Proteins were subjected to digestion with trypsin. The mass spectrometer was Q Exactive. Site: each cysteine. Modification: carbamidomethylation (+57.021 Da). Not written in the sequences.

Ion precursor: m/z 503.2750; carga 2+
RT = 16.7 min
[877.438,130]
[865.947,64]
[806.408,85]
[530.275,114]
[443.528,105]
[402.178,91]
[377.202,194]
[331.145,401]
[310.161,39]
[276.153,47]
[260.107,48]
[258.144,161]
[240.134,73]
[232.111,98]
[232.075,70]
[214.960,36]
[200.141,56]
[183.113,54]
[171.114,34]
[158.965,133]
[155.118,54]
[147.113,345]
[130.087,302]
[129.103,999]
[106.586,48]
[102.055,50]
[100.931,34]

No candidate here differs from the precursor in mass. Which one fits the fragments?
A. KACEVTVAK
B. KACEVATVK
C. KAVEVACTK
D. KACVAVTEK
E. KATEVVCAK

Chosen: D (KACVAVTEK). Count the b and y ions that match: 4 for A, 4 for B, 4 for C, 7 for D and 4 for E.

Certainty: near certain
Fragment matches: y1-H2O 129.103; internal-ACV 331.145; y1 147.113; y1-NH3 130.087; y3 377.202; y2-H2O 258.144; y8 877.438; b5 530.275; internal-ACVA 402.178; y7 806.408; b2 200.141; b2-NH3 183.113; imm(E) 102.055; y2 276.153